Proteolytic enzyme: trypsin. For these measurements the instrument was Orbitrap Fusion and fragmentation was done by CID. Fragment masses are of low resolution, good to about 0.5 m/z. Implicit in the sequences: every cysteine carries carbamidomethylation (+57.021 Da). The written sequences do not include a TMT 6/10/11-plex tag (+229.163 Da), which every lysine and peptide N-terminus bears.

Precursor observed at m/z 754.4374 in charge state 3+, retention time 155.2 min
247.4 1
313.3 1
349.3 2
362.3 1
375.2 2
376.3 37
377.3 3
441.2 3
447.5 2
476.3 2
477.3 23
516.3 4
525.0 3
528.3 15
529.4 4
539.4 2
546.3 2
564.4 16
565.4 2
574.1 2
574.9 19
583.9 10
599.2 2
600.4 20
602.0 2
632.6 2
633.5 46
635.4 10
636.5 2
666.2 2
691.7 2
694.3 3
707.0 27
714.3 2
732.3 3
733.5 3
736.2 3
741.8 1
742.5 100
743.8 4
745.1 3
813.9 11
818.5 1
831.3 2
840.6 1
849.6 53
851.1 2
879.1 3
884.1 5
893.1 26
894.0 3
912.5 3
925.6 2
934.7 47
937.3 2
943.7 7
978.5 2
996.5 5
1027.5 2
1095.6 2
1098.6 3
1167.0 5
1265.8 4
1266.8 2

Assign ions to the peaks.
376.3 y1 +K | 477.3 y2 +T | 564.4 y3 +S | 635.4 y4 +A | 996.5 y7 +FVD | 1095.6 y8 +V | 600.4 b3 +WAL | 583.9 b9(2+) | 1265.8 b10 +V | 633.5 b10(2+) | 707.0 b11(2+) +F | 813.9 b13(2+) +VD | 893.1 b15(2+) +AS | 943.7 b16(2+) +T | 546.3 y3-18 | 539.4 y8-18(2+) | 879.1 y15-18(2+) | 574.9 b9-18(2+) | 884.1 b15-18(2+) | 934.7 b16-18(2+) | 849.6 y6 or b14(2+) | 377.3 y1 isotope | 565.4 y3 isotope | 636.5 y4 isotope | 1266.8 b10 isotope

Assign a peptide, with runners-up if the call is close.
1) WALPPVSSVVFVDASTK, probability 99%

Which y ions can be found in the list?
y1, y2, y3, y4, y7 and y8.

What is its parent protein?
Calpain-type cysteine protease ADL1 (PAPYR_1190, A0ABQ8USC0), residues 614 to 630.

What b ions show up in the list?
b3, b9, b10, b11, b13, b15 and b16.